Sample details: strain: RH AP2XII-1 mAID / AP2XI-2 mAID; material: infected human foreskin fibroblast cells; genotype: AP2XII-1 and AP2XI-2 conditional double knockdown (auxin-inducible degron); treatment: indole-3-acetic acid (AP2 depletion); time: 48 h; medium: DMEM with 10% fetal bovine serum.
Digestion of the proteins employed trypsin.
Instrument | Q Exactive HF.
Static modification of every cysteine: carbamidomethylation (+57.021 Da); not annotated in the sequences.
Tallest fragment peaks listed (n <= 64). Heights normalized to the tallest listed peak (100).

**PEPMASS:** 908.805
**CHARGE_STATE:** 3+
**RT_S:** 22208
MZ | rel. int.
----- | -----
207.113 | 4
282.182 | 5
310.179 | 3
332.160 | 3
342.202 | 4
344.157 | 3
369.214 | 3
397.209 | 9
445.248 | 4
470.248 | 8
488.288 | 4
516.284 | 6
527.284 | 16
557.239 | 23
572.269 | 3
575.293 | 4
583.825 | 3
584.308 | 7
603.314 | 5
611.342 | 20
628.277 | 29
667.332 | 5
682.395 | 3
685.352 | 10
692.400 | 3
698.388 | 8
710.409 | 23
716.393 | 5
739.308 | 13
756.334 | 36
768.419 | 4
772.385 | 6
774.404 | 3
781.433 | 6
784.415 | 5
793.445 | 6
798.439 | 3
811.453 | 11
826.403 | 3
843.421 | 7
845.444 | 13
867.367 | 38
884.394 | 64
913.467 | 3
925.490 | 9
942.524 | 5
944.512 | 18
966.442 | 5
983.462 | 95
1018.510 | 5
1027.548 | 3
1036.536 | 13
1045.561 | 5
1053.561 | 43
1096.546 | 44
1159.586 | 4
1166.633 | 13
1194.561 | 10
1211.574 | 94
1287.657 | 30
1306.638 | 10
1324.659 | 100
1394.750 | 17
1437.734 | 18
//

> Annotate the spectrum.
310.179 is y2 +YK, 397.209 is y3 +S, 557.239 is y4 +C, 628.277 is y5 +A, 756.334 is y6 +Q, 884.394 is y7 +Q, 983.462 is y8 +V, 1096.546 is y9 +I, 1211.574 is y10 +D, 1324.659 is y11 +L, 1437.734 is y12 +I, 332.160 is b3 +AYP, 445.248 is b4 +L, 516.284 is b5 +A, 603.314 is b6 +S, 716.393 is b7 +L, 845.444 is b8 +E, 944.512 is b9 +V, 1045.561 is b10 +T, 1159.586 is b11 +N, 1287.657 is b12 +Q, 739.308 is y6-NH3, 867.367 is y7-NH3, 966.442 is y8-NH3, 1194.561 is y10-NH3, 1306.638 is y11-H2O, 774.404 is y13-H2O^2, 698.388 is b7-H2O, 1027.548 is b10-H2O, 207.113 is a2, 488.288 is a5, 282.182 is int(PLA), 342.202 is int(LEV), 344.157 is int(TNQ), 369.214 is int(PLAS), 611.342 is int(PLASLE)

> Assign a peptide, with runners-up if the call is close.
1. AYPLASLEVTNQILDIVQQACSYK (very strong, 99%)

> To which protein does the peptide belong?
H/ACA ribonucleoprotein complex subunit 2 (TGVEG_236580, A0A125YFG9, Toxoplasma gondii), residues 64 to 87 (shared; other genes: 1).

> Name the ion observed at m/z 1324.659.
m/z 1324.659 is identified as y11, representing the last 11 residues (LDIVQQACSYK), charge 1+.

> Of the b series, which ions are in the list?
b3, b4, b5, b6, b7, b8, b9, b10, b11 and b12.

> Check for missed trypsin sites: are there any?
No missed cleavages.